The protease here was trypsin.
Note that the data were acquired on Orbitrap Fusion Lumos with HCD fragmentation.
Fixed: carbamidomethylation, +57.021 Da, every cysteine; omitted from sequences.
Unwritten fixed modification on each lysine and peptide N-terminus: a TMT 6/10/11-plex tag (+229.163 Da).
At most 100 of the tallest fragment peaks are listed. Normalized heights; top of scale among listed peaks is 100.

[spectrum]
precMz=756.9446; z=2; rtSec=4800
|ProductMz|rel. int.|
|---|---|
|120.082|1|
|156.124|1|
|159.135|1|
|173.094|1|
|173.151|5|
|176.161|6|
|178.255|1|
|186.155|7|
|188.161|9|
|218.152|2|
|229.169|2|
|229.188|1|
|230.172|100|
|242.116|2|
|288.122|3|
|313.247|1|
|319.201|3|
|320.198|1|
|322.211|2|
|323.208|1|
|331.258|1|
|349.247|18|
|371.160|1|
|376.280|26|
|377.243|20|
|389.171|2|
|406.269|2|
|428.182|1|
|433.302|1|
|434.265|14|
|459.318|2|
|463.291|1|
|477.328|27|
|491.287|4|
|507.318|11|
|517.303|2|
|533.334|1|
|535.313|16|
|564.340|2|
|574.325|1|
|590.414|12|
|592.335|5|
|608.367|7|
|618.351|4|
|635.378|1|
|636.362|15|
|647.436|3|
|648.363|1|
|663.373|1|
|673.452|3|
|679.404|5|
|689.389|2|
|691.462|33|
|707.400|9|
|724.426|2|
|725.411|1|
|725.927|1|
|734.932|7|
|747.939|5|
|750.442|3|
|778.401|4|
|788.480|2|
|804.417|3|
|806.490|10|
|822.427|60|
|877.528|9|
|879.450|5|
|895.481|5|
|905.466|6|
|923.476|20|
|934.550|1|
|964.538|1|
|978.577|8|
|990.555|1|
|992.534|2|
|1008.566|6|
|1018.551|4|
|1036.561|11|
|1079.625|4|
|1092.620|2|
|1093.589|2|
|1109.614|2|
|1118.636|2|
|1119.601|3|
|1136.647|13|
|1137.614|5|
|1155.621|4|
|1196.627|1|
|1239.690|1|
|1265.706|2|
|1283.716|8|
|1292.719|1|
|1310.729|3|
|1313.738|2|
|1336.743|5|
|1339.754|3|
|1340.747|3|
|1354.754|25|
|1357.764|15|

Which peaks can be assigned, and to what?
376.280 → y1
477.328 → y2
590.414 → y3
691.462 → y4
806.490 → y5
877.528 → y6
978.577 → y7
1079.625 → y8
1136.647 → y9
377.243 → b1
434.265 → b2
535.313 → b3
636.362 → b4
707.400 → b5
822.427 → b6
923.476 → b7
1036.561 → b8
1137.614 → b9
459.318 → y2-H2O
673.452 → y4-H2O
788.480 → y5-H2O
1118.636 → y9-H2O
517.303 → b3-H2O
618.351 → b4-H2O
689.389 → b5-H2O
804.417 → b6-H2O
905.466 → b7-H2O
1018.551 → b8-H2O
1119.601 → b9-H2O
349.247 → a1
406.269 → a2
507.318 → a3
608.367 → a4
679.404 → a5
895.481 → a7
1008.566 → a8
1109.614 → a9
747.939 → precursor-H2O^2
173.094 → int TA
288.122 → int TAD
389.171 → int TTAD
120.082 → imm. F
230.172 → cleaved tag

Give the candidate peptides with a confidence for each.
FGTTADTLTK [confident, 99%]